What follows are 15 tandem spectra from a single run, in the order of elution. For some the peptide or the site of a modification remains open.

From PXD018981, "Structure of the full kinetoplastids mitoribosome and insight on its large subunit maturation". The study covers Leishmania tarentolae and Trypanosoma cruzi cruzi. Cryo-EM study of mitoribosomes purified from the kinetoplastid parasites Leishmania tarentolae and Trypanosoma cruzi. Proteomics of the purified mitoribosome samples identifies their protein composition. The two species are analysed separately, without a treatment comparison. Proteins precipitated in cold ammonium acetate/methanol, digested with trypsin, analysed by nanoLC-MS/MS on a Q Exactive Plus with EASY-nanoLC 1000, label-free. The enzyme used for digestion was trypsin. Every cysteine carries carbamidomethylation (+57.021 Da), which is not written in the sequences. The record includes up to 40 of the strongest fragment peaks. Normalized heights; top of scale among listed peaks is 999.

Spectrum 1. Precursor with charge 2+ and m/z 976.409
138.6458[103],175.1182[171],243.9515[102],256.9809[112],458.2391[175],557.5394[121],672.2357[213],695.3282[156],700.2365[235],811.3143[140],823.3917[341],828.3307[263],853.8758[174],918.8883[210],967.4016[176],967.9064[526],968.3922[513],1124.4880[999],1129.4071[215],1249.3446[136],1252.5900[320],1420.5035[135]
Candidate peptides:
#1 DMSDNHKGEDYTTGPER, 90%
Modified residues: none
Matched peaks: 175.1182 -> y1+, 458.2391 -> y4+, 695.3282 -> y12++, 700.2365 -> b6+, 811.3143 -> b7-NH3+, 823.3917 -> y7+, 828.3307 -> b7+, 918.8883 -> y16++, 967.4016 -> p-H2O++, 967.9064 -> p-NH3++, 1124.4880 -> y10+, 1129.4071 -> b10+, 1252.5900 -> y11+

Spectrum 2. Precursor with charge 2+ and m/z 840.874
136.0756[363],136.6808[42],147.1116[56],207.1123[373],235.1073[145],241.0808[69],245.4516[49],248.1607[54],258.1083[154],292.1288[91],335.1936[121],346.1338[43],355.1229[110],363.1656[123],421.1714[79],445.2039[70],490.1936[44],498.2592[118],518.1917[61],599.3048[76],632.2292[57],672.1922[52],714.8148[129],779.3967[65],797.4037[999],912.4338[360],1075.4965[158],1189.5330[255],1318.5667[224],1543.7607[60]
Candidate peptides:
#1 AYQENYDPTTYSTK, 99%
Modified residues: none
Matched peaks: 136.0756 -> immonium Y, 147.1116 -> y1+, 207.1123 -> a2+, 235.1073 -> b2+, 248.1607 -> y2+, 258.1083 -> internal-QE, 292.1288 -> internal-YQ, 335.1936 -> y3+, 346.1338 -> b3-NH3+, 363.1656 -> b3+, 421.1714 -> internal-YQE, 490.1936 -> internal-NYDP, 498.2592 -> y4+, 599.3048 -> y5+, 714.8148 -> y12-H2O++, 779.3967 -> y7-H2O+, 797.4037 -> y7+, 912.4338 -> y8+, 1075.4965 -> y9+, 1189.5330 -> y10+, 1318.5667 -> y11+

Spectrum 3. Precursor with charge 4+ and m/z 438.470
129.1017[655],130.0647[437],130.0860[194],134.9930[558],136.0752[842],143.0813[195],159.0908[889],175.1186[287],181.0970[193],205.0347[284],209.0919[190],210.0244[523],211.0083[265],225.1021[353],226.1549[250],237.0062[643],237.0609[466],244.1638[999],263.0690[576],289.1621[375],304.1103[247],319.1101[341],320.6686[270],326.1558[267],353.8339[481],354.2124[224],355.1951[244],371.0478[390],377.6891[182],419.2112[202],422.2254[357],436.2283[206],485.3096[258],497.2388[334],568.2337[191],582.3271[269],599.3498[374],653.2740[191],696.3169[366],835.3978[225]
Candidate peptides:
#1 NKKGDEYWMNLQPK, 90%
Modified residues: none
Matched peaks: 129.1017 -> y1-H2O+, 130.0860 -> y1-NH3+, 136.0752 -> immonium Y, 159.0908 -> immonium W, 226.1549 -> y2-H2O+, 244.1638 -> y2+, 354.2124 -> b3-NH3+, 355.1951 -> y3-NH3+, 485.3096 -> y4+, 582.3271 -> y5-NH3+, 599.3498 -> y5+, 835.3978 -> b7+

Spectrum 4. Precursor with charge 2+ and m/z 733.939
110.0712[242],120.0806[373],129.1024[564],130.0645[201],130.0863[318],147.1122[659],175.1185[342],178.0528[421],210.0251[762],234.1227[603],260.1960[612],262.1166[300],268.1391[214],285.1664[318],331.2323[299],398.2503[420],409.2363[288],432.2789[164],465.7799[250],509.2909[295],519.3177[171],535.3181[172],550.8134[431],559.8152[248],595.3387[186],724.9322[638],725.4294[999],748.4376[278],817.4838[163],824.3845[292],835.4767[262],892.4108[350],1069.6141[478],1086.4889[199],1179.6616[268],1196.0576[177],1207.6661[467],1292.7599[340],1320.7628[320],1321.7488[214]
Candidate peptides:
#1 QRLPPGVSLSTALK, 99%
Modified residues: none
Matched peaks: 129.1024 -> y1-H2O+, 130.0863 -> y1-NH3+, 147.1122 -> y1+, 260.1960 -> y2+, 268.1391 -> b2-NH3+, 285.1664 -> b2+, 331.2323 -> y3+, 398.2503 -> b3+, 409.2363 -> b8-H2O++, 432.2789 -> y4+, 465.7799 -> b9-H2O++, 509.2909 -> b10-H2O++, 519.3177 -> y5+, 535.3181 -> y11++, 559.8152 -> b11-H2O++, 595.3387 -> b12-H2O++, 724.9322 -> p-H2O++, 725.4294 -> p-NH3++, 748.4376 -> b7+, 835.4767 -> b8+, 1069.6141 -> y11+, 1207.6661 -> b12+, 1292.7599 -> a13+, 1320.7628 -> b13+

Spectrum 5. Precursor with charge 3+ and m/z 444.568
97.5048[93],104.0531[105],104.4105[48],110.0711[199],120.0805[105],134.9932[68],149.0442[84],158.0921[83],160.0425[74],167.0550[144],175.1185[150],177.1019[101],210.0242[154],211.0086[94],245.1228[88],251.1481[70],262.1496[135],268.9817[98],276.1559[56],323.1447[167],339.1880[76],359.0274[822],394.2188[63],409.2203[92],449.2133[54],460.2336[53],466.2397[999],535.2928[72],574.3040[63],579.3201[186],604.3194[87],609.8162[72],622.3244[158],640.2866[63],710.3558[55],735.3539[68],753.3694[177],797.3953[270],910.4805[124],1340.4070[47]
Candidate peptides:
#1 VGQHISMIGFSR, 99%
Modified residues: none
Matched peaks: 104.0531 -> immonium M, 110.0711 -> immonium H, 120.0805 -> immonium F, 158.0921 -> y1-NH3+, 175.1185 -> y1+, 245.1228 -> y2-NH3+, 251.1481 -> internal-HI, 262.1496 -> y2+, 323.1447 -> internal-GQH, 409.2203 -> y3+, 449.2133 -> y4-NH3+, 466.2397 -> y4+, 535.2928 -> b5+, 579.3201 -> y5+, 604.3194 -> b6-H2O+, 622.3244 -> b6+, 710.3558 -> y6+, 735.3539 -> b7-H2O+, 753.3694 -> b7+, 797.3953 -> y7+, 910.4805 -> y8+

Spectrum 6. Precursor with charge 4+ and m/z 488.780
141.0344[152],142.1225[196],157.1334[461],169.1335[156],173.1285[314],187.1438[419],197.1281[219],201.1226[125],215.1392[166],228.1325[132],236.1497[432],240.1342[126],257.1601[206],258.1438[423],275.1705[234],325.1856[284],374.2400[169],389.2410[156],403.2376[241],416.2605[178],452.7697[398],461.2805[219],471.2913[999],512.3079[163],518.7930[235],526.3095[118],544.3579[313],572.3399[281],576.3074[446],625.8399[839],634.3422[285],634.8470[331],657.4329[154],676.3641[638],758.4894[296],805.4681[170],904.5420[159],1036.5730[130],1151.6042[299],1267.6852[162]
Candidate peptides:
#1 ALKNLHGAVFTDLTPVQK, 90%
Modified residues: none
Matched peaks: 157.1334 -> a2+, 169.1335 -> internal-PV-CO, 187.1438 -> internal-LT-CO, 197.1281 -> internal-PV, 215.1392 -> internal-LT, 228.1325 -> internal-NL, 236.1497 -> y4++, 257.1601 -> y2-H2O+, 258.1438 -> y2-NH3+, 275.1705 -> y2+, 325.1856 -> internal-PVQ, 374.2400 -> y3+, 403.2376 -> b8++, 452.7697 -> b9++, 471.2913 -> y4+, 526.3095 -> b10++, 572.3399 -> y5+, 634.3422 -> b12++, 634.8470 -> b12++ iso1, 805.4681 -> b8+, 904.5420 -> b9+, 1267.6852 -> b12+

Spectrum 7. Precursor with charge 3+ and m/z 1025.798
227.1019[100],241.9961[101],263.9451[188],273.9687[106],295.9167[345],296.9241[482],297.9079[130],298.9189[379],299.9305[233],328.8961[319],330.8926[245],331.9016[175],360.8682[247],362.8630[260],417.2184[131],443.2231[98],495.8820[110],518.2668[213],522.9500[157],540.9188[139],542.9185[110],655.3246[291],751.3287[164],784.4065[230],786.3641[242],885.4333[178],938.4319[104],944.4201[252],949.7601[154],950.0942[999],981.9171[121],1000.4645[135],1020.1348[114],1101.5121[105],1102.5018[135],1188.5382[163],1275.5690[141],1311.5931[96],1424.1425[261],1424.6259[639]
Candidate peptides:
#1 EVPEENETRGVSWTDASSTDVMHTGNAR, 90%
Modified residues: none
Matched peaks: 417.2184 -> y4+, 443.2231 -> y8++, 518.2668 -> y5+, 655.3246 -> y6+, 786.3641 -> y7+, 885.4333 -> y8+, 944.4201 -> b17++, 949.7601 -> y26+++, 1000.4645 -> y9+, 1101.5121 -> y10+, 1188.5382 -> y11+, 1275.5690 -> y12+, 1424.1425 -> y26++

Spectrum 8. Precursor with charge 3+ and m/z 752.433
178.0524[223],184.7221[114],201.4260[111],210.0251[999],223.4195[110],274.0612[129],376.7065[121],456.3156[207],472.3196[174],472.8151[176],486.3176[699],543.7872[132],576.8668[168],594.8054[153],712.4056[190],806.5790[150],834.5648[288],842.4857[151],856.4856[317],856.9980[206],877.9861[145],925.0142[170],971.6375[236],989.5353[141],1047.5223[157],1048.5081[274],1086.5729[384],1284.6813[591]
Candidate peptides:
#1 RRVIVPIHPTPNYPAHFIK, 90%
Modified residues: none
Matched peaks: 486.3176 -> b8++, 543.7872 -> y9++, 712.4056 -> y6+, 834.5648 -> b7+, 856.4856 -> b15++, 925.0142 -> b16++, 971.6375 -> b8+, 989.5353 -> y8+, 1086.5729 -> y9+, 1284.6813 -> y11+

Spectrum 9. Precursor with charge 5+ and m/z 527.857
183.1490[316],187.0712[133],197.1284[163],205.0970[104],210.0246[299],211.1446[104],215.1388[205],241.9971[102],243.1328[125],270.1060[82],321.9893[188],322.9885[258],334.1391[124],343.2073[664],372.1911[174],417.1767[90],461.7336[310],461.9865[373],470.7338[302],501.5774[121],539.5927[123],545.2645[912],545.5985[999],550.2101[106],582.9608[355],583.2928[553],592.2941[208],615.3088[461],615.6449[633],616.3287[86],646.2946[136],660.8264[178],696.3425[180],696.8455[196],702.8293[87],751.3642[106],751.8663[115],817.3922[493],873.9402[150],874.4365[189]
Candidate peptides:
#1 ELFGETDPLGGQAHKDYYRDPAR, 90%
Modified residues: none
Matched peaks: 183.1490 -> internal-PL-CO, 187.0712 -> internal-GE, 205.0970 -> internal-FG, 211.1446 -> internal-PL, 215.1388 -> a2+, 243.1328 -> b2+, 334.1391 -> internal-FGE, 343.2073 -> y3+, 372.1911 -> b3-H2O+, 461.7336 -> y7-H2O++, 470.7338 -> y7++, 545.2645 -> y14+++, 545.5985 -> y14+++ iso1, 582.9608 -> y15+++, 583.2928 -> y9-H2O++, 592.2941 -> y9++, 615.3088 -> y16+++, 615.6449 -> y16+++ iso1, 660.8264 -> y10++, 696.3425 -> y11++, 696.8455 -> y11++ iso1, 751.3642 -> y12-H2O++, 751.8663 -> y12-H2O++ iso1, 817.3922 -> y14++, 873.9402 -> y15++, 874.4365 -> y15++ iso1

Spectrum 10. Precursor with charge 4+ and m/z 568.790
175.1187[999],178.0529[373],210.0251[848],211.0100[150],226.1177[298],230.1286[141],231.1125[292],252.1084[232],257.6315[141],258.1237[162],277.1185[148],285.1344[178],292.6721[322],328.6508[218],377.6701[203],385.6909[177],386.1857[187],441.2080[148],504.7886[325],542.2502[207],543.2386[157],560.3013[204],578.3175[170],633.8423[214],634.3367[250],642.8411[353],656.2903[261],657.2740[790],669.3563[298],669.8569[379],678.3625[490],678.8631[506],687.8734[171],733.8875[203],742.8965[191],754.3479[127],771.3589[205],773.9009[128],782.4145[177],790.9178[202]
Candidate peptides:
#1 QFFHNPQAFEVIPDRRDR, 60%
#2 other, 40%
Matched peaks: 175.1187 -> y1+, 226.1177 -> internal-PQ, 252.1084 -> internal-HN, 258.1237 -> b2-H2O+, 277.1185 -> internal-FE, 285.1344 -> internal-FH, 292.6721 -> y4-H2O++, 328.6508 -> b5-H2O++, 377.6701 -> b6-NH3++, 386.1857 -> b6++, 441.2080 -> b7-H2O++, 504.7886 -> y8-H2O++, 542.2502 -> b4-H2O+, 543.2386 -> b4-NH3+, 578.3175 -> y9++, 642.8411 -> y10-H2O++, 656.2903 -> b5-H2O+, 657.2740 -> b5-NH3+, 678.3625 -> y11-H2O++, 678.8631 -> y11-NH3++, 742.8965 -> y12-NH3++, 771.3589 -> b6+, 790.9178 -> y13-H2O++

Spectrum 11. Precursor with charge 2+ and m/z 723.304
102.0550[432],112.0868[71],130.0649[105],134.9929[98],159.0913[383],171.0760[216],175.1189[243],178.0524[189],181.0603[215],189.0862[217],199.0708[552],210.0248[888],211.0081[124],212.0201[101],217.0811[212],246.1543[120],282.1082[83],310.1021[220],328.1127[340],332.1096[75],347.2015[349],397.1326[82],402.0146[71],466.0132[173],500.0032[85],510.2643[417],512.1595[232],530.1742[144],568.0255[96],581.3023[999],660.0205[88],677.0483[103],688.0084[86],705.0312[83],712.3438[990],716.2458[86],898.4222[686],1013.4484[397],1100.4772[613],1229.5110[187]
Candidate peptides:
#1 ESESDWMAYTAR, 99%
Modified residues: none
Matched peaks: 102.0550 -> a1+, 112.0868 -> immonium R-NH3, 159.0913 -> immonium W, 175.1189 -> y1+, 189.0862 -> a2+, 199.0708 -> b2-H2O+, 217.0811 -> b2+, 246.1543 -> y2+, 328.1127 -> b3-H2O+, 332.1096 -> internal-ESD, 347.2015 -> y3+, 510.2643 -> y4+, 530.1742 -> b5-H2O+, 581.3023 -> y5+, 712.3438 -> y6+, 716.2458 -> b6-H2O+, 898.4222 -> y7+, 1013.4484 -> y8+, 1100.4772 -> y9+, 1229.5110 -> y10+

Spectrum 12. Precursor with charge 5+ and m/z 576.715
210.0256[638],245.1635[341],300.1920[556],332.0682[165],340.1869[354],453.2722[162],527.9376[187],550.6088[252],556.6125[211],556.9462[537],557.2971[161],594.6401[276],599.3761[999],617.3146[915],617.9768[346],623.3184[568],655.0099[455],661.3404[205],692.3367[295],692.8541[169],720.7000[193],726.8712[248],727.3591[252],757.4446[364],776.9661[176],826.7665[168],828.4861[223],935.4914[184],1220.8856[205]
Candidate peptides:
#1 GRYPSEVLREQHQSLSLAASAPELIK, 60%
#2 other, 40%
Matched peaks: 300.1920 -> y5++, 340.1869 -> internal-PEL, 453.2722 -> internal-PELI, 556.6125 -> b14+++, 599.3761 -> y5+, 623.3184 -> b16+++, 726.8712 -> b12++, 757.4446 -> y7+, 828.4861 -> y8+

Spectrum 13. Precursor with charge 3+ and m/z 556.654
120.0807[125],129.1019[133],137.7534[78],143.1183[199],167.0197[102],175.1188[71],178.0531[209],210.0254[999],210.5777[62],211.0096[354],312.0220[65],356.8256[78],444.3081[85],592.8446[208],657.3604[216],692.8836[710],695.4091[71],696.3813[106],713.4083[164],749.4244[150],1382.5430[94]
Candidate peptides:
#1 GLIAETSGLIPGDRLR, 90%
Modified residues: none
Matched peaks: 143.1183 -> a2+, 175.1188 -> y1+, 444.3081 -> y3+, 592.8446 -> y11++, 657.3604 -> y12++, 692.8836 -> y13++, 696.3813 -> y6-NH3+, 713.4083 -> y6+, 749.4244 -> y14++

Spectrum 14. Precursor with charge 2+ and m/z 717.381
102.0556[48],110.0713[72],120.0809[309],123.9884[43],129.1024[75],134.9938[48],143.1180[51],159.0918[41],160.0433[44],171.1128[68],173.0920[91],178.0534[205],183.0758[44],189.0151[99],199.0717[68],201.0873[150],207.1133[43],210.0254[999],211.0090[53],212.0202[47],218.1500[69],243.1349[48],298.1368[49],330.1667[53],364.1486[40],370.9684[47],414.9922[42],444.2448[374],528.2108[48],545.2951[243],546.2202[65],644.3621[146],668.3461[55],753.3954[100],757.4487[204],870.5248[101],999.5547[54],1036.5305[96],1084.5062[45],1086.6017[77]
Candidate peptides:
#1 EAFSELLVTPEAK, 99%
Modified residues: none
Matched peaks: 102.0556 -> a1+, 120.0809 -> immonium F, 129.1024 -> y1-H2O+, 173.0920 -> a2+, 183.0758 -> b2-H2O+, 201.0873 -> b2+, 218.1500 -> y2+, 243.1349 -> internal-EL, 330.1667 -> y3-NH3+, 364.1486 -> internal-FSE, 444.2448 -> y4+, 545.2951 -> y5+, 546.2202 -> b5-H2O+, 644.3621 -> y6+, 757.4487 -> y7+, 870.5248 -> y8+, 1086.6017 -> y10+

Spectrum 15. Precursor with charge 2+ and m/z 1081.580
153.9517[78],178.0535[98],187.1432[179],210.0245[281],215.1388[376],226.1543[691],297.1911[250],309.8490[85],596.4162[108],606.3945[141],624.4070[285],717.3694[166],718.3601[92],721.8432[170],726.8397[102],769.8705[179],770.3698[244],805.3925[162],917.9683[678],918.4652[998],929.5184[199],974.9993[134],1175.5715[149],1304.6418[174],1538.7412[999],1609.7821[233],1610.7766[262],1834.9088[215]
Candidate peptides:
#1 TLLPKAPHEMDVIWLNER, 90%
Modified residues: none
Matched peaks: 187.1432 -> a2+, 215.1388 -> b2+, 226.1543 -> internal-PK, 297.1911 -> internal-PKA, 596.4162 -> a6+, 606.3945 -> b6-H2O+, 624.4070 -> b6+, 717.3694 -> y5+, 769.8705 -> y12++, 770.3698 -> y12++ iso1, 805.3925 -> y13++, 917.9683 -> y15++, 918.4652 -> y15++ iso1, 929.5184 -> y7+, 1175.5715 -> y9+, 1304.6418 -> y10+, 1538.7412 -> y12+, 1609.7821 -> y13+, 1610.7766 -> y13+ iso1, 1834.9088 -> y15+